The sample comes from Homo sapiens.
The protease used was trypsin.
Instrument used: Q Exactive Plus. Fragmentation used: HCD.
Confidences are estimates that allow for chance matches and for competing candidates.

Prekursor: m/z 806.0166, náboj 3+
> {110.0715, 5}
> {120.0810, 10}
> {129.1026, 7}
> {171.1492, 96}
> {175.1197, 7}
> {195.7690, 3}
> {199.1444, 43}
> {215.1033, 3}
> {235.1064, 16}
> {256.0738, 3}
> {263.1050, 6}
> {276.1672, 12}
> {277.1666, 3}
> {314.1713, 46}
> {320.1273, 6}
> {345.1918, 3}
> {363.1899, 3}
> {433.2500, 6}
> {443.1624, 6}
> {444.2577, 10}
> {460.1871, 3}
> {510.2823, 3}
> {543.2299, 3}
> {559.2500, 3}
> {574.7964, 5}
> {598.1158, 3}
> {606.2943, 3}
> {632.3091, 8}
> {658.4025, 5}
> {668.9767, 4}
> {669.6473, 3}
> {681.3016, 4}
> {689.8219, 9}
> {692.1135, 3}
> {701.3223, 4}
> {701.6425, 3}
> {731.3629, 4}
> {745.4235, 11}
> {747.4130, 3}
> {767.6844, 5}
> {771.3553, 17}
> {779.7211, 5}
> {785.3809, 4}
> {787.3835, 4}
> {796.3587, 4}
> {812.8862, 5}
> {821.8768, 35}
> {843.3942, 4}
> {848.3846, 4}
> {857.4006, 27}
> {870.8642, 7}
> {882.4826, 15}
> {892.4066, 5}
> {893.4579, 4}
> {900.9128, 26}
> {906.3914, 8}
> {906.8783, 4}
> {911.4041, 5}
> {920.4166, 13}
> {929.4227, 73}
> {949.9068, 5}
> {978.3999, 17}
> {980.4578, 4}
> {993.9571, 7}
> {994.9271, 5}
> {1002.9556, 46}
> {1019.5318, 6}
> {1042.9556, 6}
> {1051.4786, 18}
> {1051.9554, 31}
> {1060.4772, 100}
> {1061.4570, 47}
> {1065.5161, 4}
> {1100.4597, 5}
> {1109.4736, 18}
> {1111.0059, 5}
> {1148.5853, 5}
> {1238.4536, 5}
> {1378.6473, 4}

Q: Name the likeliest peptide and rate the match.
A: VVDFGSATYDDEHHSTLVS[Phospho]TR (0.95)

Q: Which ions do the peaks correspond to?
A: 110.0715 (imm. H), 120.0810 (imm. F), 171.1492 (a2), 175.1197 (y1), 199.1444 (b2), 215.1033 (internal VD), 263.1050 (y4-NH3++), 276.1672 (y2), 314.1713 (b3), 320.1273 (internal DFG), 345.1918 (y3-H3PO4), 443.1624 (y3), 444.2577 (y4-H3PO4), 510.2823 (y9-H3PO4++), 559.2500 (y9++), 574.7964 (y10-H3PO4++), 632.3091 (y11-H3PO4++), 681.3016 (y11++), 689.8219 (y12-H3PO4++), 745.4235 (y7-H3PO4), 771.3553 (y13-H3PO4++), 821.8768 (y14-H3PO4++), 843.3942 (y7), 857.4006 (y15-H3PO4++), 870.8642 (y14++), 882.4826 (y8-H3PO4), 900.9128 (y16-H3PO4++), 906.3914 (y15++), 929.4227 (y17-H3PO4++), 949.9068 (y16++), 978.3999 (y17++), 980.4578 (y8), 1002.9556 (y18-H3PO4++), 1019.5318 (y9-H3PO4), 1042.9556 (y18-H2O++), 1051.9554 (y18++), 1060.4772 (y19-H3PO4++), 1100.4597 (y19-H2O++), 1109.4736 (y19++), 1148.5853 (y10-H3PO4), 1378.6473 (y12-H3PO4)

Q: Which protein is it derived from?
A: Dual specificity protein kinase CLK1 (CLK1, P49759), residues 323 to 343; it is shared, with other genes numbering 1.

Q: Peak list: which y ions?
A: y1, y2, y3, y7, y8, y9, y11, y14, y15, y16, y17, y18 and y19.